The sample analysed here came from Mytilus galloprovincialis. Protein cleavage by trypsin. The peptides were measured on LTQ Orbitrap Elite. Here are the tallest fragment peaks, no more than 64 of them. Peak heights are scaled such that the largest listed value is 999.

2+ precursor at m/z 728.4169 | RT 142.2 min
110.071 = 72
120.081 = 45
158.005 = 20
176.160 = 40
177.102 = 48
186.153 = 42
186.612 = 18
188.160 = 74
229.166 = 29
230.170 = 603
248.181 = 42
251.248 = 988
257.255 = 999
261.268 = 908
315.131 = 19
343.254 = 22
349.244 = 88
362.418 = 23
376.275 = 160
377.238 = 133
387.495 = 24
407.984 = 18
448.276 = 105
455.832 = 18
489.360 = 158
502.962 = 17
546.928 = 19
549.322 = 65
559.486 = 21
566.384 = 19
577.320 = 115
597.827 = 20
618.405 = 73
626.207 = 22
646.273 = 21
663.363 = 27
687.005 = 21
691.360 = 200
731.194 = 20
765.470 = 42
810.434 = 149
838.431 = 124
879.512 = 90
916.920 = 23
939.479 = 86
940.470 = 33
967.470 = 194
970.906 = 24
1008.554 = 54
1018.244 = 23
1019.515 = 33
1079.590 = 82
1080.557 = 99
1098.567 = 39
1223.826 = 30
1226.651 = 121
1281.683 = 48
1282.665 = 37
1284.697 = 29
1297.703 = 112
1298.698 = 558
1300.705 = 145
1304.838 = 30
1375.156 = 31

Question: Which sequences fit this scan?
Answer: (+229.16)-FAENFELK(+229.16) (prob. 99%)

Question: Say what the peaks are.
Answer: y1 376.275, y2 489.360, y3 618.405, y4 765.470, y5 879.512, y6 1008.554, y7 1079.590, b1 377.238, b2 448.276, b3 577.320, b4 691.360, b5 838.431, b6 967.470, b7 1080.557, a1 349.244, a3 549.322, a4 663.363, a5 810.434, a6 939.479, int. AEN 315.131, F immonium 120.081, cleaved tag 230.170

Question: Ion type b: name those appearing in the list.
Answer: b1, b2, b3, b4, b5, b6 and b7.